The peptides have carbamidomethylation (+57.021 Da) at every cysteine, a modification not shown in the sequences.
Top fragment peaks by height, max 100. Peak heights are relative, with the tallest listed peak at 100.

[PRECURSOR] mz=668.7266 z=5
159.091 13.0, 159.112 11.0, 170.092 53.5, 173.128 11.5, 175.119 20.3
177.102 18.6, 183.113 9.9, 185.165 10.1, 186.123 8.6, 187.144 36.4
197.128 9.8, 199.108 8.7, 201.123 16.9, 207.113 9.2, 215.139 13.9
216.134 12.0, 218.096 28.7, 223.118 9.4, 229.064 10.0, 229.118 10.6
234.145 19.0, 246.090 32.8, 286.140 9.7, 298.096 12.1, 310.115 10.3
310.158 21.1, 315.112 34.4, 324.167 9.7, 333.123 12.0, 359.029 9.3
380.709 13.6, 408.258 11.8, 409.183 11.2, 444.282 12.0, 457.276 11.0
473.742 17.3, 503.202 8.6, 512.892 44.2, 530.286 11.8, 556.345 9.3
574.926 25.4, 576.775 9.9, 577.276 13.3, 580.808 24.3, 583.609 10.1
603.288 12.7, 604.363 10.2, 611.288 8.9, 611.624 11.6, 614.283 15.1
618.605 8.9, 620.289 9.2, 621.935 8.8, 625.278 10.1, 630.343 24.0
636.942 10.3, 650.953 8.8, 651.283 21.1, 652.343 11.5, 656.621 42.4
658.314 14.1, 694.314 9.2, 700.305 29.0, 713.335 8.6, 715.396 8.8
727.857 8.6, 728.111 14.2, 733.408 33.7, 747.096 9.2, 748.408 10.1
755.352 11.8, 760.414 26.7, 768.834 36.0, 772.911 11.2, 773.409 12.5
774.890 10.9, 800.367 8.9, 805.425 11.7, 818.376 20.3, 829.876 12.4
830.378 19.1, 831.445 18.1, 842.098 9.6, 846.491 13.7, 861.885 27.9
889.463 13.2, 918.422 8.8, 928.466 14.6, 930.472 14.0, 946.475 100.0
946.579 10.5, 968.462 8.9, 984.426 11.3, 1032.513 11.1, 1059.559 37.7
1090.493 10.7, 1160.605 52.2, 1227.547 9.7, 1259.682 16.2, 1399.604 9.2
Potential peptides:
- NMSVHCSPVFRDVEHGDIVTIGECRPLSK (0.99)
Elemental formula: C141H227N43O45S3
Mass error: +0.2 ppm
Backbone bonds with an ion: 14 of 28
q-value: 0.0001
Residues whose order the peaks leave open: N1-M2, V4-S7, P8-E14, G16-D17, C24-R25, P26-L27, S28-K29
Assignments: y2-H2O (216.13), a2 (218.10), b2-NH3 (229.06), y2 (234.15), b2 (246.09), int GDI (286.14), int HGD (310.12), b3-H2O (315.11), int SVH (324.17), b3 (333.12), y6++ (380.71), y4 (444.28), y8++ (473.74), int GECR (503.20), y9++ (530.29), y10++ (580.81), y11++ (630.34), b17+++ (656.62), b18+++ (694.31), y6 (760.41), y14++ (772.91), y14++ isotope (773.41), b14++ (829.88), b14++ isotope (830.38), y22+++ (842.10), y7 (889.46), y8-H2O (928.47), y8 (946.48), b17++ (984.43), y9 (1059.56), b19++ (1090.49), y10 (1160.61), y11 (1259.68)

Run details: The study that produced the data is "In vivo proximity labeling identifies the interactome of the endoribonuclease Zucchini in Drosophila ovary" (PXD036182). organism=Drosophila melanogaster. Sample conditions: material: ovary; genotype: transgenic Zucchini-TurboID; treatment: bait: Zucchini-TurboID; extract: streptavidin-enriched biotinylated peptides. Protease: trypsin. Spectra from Orbitrap Eclipse, fragmentation method HCD.